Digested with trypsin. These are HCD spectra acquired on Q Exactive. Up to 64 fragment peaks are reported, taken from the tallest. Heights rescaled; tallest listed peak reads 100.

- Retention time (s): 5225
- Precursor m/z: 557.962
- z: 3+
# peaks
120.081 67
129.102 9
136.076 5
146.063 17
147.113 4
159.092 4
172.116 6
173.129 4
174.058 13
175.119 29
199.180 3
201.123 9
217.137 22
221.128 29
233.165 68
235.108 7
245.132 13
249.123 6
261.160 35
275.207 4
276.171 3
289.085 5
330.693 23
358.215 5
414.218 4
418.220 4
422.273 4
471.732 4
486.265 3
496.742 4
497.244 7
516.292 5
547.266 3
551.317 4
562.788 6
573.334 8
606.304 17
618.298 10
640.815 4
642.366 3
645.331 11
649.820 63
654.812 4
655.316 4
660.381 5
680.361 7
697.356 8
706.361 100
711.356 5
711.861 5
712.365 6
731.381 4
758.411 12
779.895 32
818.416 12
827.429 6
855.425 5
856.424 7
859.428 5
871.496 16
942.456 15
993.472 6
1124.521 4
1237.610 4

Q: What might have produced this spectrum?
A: IFLSSTFTDTRLDR
Confidence: 0.99
Other possibilities: none close

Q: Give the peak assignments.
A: 706.361 is y(12) 2+ | 233.165 is a(2) | 120.081 is immonium F | 649.820 is y(11) 2+ | 261.160 is b(2) | 779.895 is y(13) 2+ | 175.119 is y(1) | 221.128 is internal TF-CO | 330.693 is y(5) 2+ | 606.304 is y(10) 2+ | 201.123 is internal LS | 697.356 is y(12)-H2O 2+ | 249.123 is internal TF | 562.788 is y(9) 2+ | 859.428 is y(7)-NH3 | 660.381 is y(5) | 640.815 is y(11)-H2O 2+ | 173.129 is internal LS-CO | 642.366 is y(5)-H2O | 486.265 is internal DTRL

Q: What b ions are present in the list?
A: b2.

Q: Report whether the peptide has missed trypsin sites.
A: Yes: after R11 (1 in all).